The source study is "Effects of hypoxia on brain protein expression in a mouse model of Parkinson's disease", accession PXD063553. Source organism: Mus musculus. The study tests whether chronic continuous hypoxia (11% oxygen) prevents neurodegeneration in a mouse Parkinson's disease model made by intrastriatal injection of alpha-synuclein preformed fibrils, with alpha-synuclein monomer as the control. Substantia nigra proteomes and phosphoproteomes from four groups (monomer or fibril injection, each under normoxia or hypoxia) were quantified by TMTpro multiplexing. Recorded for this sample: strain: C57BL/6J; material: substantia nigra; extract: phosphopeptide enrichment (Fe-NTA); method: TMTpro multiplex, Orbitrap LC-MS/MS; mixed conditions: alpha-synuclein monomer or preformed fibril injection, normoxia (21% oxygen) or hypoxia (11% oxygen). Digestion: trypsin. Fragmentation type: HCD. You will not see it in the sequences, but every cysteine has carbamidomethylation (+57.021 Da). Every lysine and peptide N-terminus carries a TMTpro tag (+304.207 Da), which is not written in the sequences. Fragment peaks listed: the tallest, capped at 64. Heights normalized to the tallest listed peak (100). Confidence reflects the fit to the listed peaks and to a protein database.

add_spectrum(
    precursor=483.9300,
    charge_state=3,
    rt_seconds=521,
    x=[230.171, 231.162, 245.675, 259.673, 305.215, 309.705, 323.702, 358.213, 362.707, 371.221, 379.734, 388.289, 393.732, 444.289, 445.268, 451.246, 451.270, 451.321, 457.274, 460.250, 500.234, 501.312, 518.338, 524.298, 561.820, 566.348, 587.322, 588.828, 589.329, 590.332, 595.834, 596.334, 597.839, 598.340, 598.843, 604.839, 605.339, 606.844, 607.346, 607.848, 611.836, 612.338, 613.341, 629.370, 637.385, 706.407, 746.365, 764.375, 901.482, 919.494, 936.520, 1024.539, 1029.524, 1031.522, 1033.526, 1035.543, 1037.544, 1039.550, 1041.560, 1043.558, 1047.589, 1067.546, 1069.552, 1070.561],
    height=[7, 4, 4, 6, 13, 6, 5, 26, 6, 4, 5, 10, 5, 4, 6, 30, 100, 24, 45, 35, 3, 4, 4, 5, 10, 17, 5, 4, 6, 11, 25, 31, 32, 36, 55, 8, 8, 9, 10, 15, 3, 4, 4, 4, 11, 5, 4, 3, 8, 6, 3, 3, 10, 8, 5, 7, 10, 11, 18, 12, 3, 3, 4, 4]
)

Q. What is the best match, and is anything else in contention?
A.
#1 RGQS(+79.97)ADK, 99%

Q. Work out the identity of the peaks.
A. parent-H3PO4^3 = 451.27, b6-H3PO4^2 = 451.25, b4-H3PO4^2 = 358.21, y1 = 451.32, y2 = 566.35, whole tag = 305.22, y3 = 637.39, b6-H3PO4 = 901.48, b2^2 = 259.67, y4-H3PO4 = 706.41, b5-H3PO4^2 = 393.73, b3^2 = 323.70, b3-NH3 = 629.37, b2-NH3 = 501.31, b1^2 = 231.16, b2 = 518.34, b6^2 = 500.23

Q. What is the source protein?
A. Microtubule-associated serine/threonine-protein kinase 3 (Mast3, Q3U214), residues 1234 to 1240.

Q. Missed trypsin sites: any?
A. The peptide has 1, after R1.